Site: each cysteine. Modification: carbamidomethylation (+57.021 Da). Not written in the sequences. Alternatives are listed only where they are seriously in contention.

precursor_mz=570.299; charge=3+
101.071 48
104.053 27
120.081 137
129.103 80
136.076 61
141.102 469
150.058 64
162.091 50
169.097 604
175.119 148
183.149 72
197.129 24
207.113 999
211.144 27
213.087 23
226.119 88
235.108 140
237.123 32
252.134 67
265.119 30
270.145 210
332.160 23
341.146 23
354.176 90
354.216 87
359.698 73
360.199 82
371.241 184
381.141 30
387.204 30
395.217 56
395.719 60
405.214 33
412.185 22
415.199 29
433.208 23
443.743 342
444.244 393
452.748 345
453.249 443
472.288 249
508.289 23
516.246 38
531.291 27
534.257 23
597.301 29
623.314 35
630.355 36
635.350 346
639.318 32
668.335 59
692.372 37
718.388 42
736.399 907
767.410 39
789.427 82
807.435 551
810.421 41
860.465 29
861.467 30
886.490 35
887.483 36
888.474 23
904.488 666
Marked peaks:
ion	m/z
b4-17^2+	169.097
b3-18^2+	120.081
b4	354.216
y3	360.199
y1	150.058
b7	668.335
a2	101.071
b8	767.410
b6	597.301
M immonium	104.053
Top candidate: GAKPQDAVQTPQQPIM
Match probability: 0.90
Elemental formula: C73H121N21O24S | Calculated mass: 1707.8614 Da | Share of listed intensity explained: 13% | Bond coverage: 6 of 15 | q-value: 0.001 | Protein: 40S ribosomal protein S3 (DPMN_117223, A0A9D4KPG3) | Residues: 228-243 | Measured neutral mass: 1707.875 Da

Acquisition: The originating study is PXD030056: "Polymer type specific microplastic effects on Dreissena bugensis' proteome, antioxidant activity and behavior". Source organism: Dreissena rostriformis bugensis. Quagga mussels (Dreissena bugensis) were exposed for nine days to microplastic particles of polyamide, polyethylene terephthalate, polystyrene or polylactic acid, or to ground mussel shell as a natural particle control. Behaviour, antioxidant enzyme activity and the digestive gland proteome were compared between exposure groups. Proteins were subjected to digestion with trypsin. MS/MS acquired on Q Exactive HF-X.